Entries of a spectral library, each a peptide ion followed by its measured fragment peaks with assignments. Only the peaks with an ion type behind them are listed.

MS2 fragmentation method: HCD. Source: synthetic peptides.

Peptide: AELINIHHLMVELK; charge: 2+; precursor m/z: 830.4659
[129.1019,210] [y1-H2O],
[147.1129,209] [y1],
[201.0864,261] [b2],
[260.1974,397] [y2],
[314.1703,518] [b3],
[371.2285,229] [y3-H2O],
[389.2416,221] [y3],
[541.2982,249] [b5],
[586.8174,136] [b10++],
[617.3405,405] [y10++],
[636.3518,288] [b11++],
[654.3905,228] [b6],
[673.8790,319] [y11++],
[700.8697,999] [b12++],
[730.4287,778] [y12++],
[732.4337,163] [y6],
[757.4163,255] [b13++],
[791.4467,142] [b7],
[821.4609,222] [parent-H2O++],
[821.9516,319] [parent-NH3++],
[869.4929,386] [y7],
[928.4854,151] [b8],
[1006.5470,808] [y8],
[1041.5983,161] [b9],
[1119.6466,236] [y9],
[1172.6067,199] [b10],
[1233.6779,520] [y10],
[1271.6935,293] [b11],
[1346.7579,194] [y11],
[1400.7454,421] [b12]
Estimated confidence: very strong, 99%

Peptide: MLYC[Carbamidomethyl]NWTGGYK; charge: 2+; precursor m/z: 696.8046
[136.0756,135] [Imm-Y],
[147.1127,93] [y1],
[217.1366,759] [a2],
[245.1315,743] [b2],
[263.1383,53] [y5++],
[324.1005,47] [YC[Carbamidomethyl] internal],
[367.1965,61] [y3],
[408.1949,167] [b3],
[424.2191,123] [y4],
[493.2164,61] [y8++],
[525.2659,173] [y5],
[566.2343,51] [y9-NH3++],
[568.2250,56] [b4],
[574.7446,941] [y9++],
[631.2869,195] [y10++],
[688.2986,220] [parent-NH3++],
[711.3411,168] [y6],
[825.3892,307] [y7],
[985.4180,563] [y8],
[1148.4818,999] [y9],
[1261.5750,76] [y10]
Estimated confidence: very strong, 99%